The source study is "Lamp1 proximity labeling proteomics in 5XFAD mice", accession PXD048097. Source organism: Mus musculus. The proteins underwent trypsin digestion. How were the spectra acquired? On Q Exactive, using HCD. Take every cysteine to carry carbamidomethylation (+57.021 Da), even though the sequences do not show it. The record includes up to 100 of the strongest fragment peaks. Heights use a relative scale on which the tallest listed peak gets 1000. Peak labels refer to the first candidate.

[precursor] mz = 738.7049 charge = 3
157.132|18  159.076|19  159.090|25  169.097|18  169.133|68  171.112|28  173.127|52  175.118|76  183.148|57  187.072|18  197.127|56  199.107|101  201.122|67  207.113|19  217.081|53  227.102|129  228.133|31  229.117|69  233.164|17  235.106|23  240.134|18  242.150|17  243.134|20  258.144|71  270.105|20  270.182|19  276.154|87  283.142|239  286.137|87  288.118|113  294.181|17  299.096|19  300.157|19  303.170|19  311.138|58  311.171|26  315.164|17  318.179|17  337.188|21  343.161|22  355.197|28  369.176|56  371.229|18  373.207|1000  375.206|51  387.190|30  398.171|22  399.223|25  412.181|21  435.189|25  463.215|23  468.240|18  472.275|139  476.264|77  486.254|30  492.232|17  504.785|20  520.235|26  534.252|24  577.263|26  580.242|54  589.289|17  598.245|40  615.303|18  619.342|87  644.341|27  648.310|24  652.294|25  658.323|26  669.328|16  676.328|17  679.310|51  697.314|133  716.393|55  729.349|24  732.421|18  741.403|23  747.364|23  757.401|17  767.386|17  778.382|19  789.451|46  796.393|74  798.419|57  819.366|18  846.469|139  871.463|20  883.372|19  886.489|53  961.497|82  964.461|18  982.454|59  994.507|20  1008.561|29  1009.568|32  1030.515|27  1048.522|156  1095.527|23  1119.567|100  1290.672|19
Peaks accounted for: y2 (276.154), y3 (373.207), y4 (472.275), y5 (619.342), y6 (732.421), y7 (789.451), y8 (846.469), y9 (961.497), y10 (1048.522), y11 (1119.567), b2 (311.138), b3 (398.171), b5 (598.245), b6 (697.314), b7 (796.393), b9 (982.454), b10 (1095.527), y2-H2O (258.144), y3-H2O (355.197), y10-H2O (1030.515), b5-H2O (580.242), b6-H2O (679.310), b7-H2O (778.382), a2 (283.142), internal-AS (159.076), internal-VP-CO (169.133), internal-AV (171.112), internal-EG (187.072), internal-VP (197.127), internal-PE-CO (199.107), internal-VE-CO (201.122), internal-FS-CO (207.113), internal-SE (217.081), internal-PE (227.102), internal-GGL (228.133), internal-VE (229.117), internal-FS (235.106), internal-GLA (242.150), internal-AVV (270.182), internal-VEG (286.137), internal-SEA (288.118), internal-EAV (300.157), internal-GLF (318.179), internal-DGGL (343.161), internal-EAVV (399.223), internal-FSEA (435.189)
Leading candidate: YFSEAVVEGLASDGGLFVPEK, 0.99
PTMs: none
Molecular formula: C102H152N22O33
Error: +1.6 ppm
Cleavages seen: 16 of 20
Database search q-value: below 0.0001
Source protein: Threonine synthase-like 1 (Thnsl1, Q8BH55)
Taxon: Mus musculus
Precursor neutral mass: 2213.093 Da
Residues the ladder does not order: Y1-F2, E4-A5, E8-G9, E20-K21